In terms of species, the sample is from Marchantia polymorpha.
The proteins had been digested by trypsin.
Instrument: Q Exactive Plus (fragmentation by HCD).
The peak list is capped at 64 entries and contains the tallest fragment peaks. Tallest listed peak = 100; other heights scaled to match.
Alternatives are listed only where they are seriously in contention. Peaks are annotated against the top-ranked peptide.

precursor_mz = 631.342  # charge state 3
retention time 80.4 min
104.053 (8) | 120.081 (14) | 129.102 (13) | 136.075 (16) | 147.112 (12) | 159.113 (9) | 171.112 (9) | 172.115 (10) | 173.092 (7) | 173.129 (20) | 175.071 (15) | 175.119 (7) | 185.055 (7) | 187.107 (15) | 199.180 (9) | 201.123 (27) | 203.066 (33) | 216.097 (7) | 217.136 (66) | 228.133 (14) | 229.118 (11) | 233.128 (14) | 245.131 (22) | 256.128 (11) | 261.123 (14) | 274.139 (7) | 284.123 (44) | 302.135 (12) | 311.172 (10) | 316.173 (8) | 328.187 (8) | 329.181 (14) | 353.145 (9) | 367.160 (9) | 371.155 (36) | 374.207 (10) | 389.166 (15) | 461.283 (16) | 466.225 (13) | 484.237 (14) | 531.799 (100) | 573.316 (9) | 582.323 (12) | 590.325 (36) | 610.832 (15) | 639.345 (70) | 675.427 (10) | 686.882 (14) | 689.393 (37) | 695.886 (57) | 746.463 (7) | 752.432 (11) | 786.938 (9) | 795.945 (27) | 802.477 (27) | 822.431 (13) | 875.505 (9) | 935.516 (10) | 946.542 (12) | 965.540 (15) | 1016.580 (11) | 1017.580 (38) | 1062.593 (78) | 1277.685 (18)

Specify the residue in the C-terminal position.
Lysine (K)

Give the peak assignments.
147.112,y1 +K
461.283,y4 +TGR
590.325,y5 +E
689.393,y6 +V
802.477,y7 +L
965.540,y8 +Y
1062.593,y9 +P
531.799,y9 2+
582.323,y10 2+ +T
610.832,y11 2+ +G
1277.685,y12 +G
639.345,y12 2+
695.886,y13 2+ +L
752.432,y14 2+ +L
795.945,y15 2+ +S
203.066,b2 +DS
302.135,b3 +V
389.166,b4 +S
129.102,y1-H2O
573.316,y10-H2O 2+
686.882,y13-H2O 2+
786.938,y15-H2O 2+
185.055,b2-H2O
284.123,b3-H2O
371.155,b4-H2O
484.237,b5-H2O
175.071,a2
274.139,a3
159.113,SV-CO internal
171.112,LG internal
173.129,SL-CO internal
187.107,SV internal
201.123,SL internal
216.097,GGT internal
228.133,LGG internal
229.118,VE internal
233.128,PY-CO internal
256.128,GTP internal
261.123,PY internal
329.181,LGGT internal
374.207,PYL internal
136.075,imm. Y

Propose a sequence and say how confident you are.
DSVSLLGGTPYLVETGRK [0.99]

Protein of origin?
Peroxidase (AXG93_4510s1230, A0A176WDZ9), residues 139 to 156.

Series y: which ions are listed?
y1, y4, y5, y6, y7, y8, y9, y10, y11, y12, y13, y14 and y15.

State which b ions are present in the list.
b2, b3 and b4.